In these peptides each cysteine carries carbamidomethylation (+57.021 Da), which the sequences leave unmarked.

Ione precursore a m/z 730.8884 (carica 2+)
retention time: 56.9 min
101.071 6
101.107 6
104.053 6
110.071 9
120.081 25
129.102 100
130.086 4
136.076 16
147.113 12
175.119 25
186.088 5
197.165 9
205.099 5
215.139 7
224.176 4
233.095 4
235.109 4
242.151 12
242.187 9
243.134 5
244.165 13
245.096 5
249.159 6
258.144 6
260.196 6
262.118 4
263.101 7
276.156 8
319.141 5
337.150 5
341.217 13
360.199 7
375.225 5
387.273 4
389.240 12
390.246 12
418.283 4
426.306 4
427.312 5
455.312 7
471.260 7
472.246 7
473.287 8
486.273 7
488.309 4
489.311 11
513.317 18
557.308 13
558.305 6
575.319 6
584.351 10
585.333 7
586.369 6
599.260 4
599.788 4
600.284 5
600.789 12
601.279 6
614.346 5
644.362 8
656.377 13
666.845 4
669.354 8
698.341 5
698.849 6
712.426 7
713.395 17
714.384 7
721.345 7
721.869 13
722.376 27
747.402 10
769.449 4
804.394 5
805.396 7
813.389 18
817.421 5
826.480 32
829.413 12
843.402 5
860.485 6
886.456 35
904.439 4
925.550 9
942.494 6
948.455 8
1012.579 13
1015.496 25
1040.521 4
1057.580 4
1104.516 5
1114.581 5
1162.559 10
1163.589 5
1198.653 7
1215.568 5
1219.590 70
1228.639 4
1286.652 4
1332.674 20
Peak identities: 175.12 is y1; 513.32 is y4; 644.36 is y5; 886.46 is y8; 1015.50 is y9; 1162.56 is y10; 1219.59 is y11; 1332.67 is y12; 666.85 is y12²⁺; 242.19 is b2; 575.32 is b5; 817.42 is b8; 948.46 is b9; 1286.65 is b12; 224.18 is b2-H2O; 557.31 is b5-H2O; 101.11 is a1; 721.87 is p-H2O²⁺; 722.38 is p-NH3²⁺; 101.07 is imm. Q; 104.05 is imm. M; 120.08 is imm. F
ID: KIGFEGGQMPLQR
Confidence in the match: 75%
Not ruled out: KIGFEGGQMPIQR 25%
I/L variants: identical fragment masses.
Precursor neutral mass: 1459.762 Da
Likely interfering peptide: FNGQSVGIVANQPK/2 at m/z 729.88, with 147.11 is y1; 244.17 is y2; 262.12 is b2; 319.14 is b3; 656.38 is y6; 826.48 is y8; 925.55 is y9; 1012.58 is y10

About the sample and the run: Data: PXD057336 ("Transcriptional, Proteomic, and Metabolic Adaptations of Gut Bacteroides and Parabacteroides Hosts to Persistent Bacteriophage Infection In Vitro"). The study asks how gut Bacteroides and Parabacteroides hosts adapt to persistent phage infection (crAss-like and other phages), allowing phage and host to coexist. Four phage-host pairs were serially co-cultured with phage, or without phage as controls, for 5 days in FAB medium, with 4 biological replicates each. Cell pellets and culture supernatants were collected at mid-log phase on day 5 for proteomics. The peptides result from digestion with trypsin. The mass spectrometer used was Orbitrap Exploris 480, with HCD as the fragmentation method.